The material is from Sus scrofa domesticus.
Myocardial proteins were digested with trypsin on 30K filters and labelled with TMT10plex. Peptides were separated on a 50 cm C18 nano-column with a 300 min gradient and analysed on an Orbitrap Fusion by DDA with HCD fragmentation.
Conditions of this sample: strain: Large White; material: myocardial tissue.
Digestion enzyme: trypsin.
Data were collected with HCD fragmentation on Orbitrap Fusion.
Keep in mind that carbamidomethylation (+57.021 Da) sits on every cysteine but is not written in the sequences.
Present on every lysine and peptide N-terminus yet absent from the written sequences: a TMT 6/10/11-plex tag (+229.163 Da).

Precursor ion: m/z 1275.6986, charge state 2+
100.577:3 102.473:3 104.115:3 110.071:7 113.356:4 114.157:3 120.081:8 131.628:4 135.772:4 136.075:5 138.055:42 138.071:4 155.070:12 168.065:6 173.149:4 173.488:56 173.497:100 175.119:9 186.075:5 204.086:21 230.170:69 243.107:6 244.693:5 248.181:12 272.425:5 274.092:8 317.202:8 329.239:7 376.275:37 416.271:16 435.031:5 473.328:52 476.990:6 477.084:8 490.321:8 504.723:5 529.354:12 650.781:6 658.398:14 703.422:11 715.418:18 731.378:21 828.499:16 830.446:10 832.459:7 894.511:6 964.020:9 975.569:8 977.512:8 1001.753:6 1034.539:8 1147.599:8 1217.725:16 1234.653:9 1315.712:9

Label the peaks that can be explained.
376.275 -> y(1), 473.328 -> y(2), 703.422 -> y(4), 832.459 -> y(5), 317.202 -> b(1), 416.271 -> b(2), 529.354 -> b(3), 658.398 -> b(4), 715.418 -> b(5), 828.499 -> b(6), 975.569 -> b(7), 120.081 -> imm. F, 230.170 -> intact tag

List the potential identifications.
SVIEGLFQQGLM[+15.9949]GIETEPK
Confidence in the match: 99%
Could also be: none

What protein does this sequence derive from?
Short/branched chain specific acyl-CoA dehydrogenase, mitochondrial (ACADSB, A0A4X1SF08), residues 132 to 150; it is shared, with other genes numbering 7.

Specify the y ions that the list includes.
y1, y2, y4 and y5.

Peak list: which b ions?
b1, b2, b3, b4, b5, b6 and b7.

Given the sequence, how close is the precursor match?
With a calculated m/z of 1275.6981, the error comes to +0.4 ppm.